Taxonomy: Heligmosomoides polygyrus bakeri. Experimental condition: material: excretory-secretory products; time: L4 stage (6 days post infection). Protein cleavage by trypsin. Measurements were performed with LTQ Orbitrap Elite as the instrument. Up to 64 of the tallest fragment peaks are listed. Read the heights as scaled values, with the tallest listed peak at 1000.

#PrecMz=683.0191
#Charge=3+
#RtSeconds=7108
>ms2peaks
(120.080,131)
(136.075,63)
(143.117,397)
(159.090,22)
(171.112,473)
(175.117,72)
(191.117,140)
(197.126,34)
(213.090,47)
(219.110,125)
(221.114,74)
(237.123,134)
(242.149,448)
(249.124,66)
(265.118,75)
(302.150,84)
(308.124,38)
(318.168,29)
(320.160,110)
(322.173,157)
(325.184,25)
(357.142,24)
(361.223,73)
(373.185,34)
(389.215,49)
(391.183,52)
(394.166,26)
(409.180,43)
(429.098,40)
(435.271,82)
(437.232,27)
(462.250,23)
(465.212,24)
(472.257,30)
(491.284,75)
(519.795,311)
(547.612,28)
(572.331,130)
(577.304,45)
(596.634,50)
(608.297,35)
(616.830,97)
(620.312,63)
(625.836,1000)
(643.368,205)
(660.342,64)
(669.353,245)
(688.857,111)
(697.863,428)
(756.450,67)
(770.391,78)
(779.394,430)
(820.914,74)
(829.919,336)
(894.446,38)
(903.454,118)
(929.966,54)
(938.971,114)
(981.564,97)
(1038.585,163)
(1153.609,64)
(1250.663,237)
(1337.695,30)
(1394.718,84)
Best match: AVAFTYGSPDGPQIAHLFR, probability 99%
Modifications: none
Monoisotopic mass: 2046.0323 Da
Error: +1.5 ppm
Backbone bonds with an ion: 15 of 18
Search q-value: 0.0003
Taxon: Heligmosomoides polygyrus
Order taken from the database: A1-V2, P12-Q13, L17-F18
Interpreted peaks: 120.08: imm. F, 136.08: imm. Y, 143.12: a2, 171.11: b2, 175.12: y1, 237.12: internal-TY-CO, 242.15: b3, 249.12: internal-FT, 265.12: internal-TY, 302.15: internal-AFT-H2O, 308.12: internal-YGS, 320.16: internal-AFT, 357.14: internal-GSPD, 361.22: a4, 389.22: b4, 435.27: y3, 472.26: b5-H2O, 491.28: y8^2+, 519.80: y9^2+, 572.33: y4, 577.30: y10^2+, 616.83: y11-H2O^2+, 625.84: y11^2+, 643.37: y5, 660.34: y12-H2O^2+, 669.35: y12^2+, 688.86: y13-H2O^2+, 697.86: y13^2+, 756.45: y6, 770.39: y14-H2O^2+, 779.39: y14^2+, 820.91: y15-H2O^2+, 829.92: y15^2+, 903.45: y16^2+, 929.97: y17-H2O^2+, 938.97: y17^2+, 981.56: y8, 1038.59: y9, 1153.61: y10, 1250.66: y11, 1337.70: y12, 1394.72: y13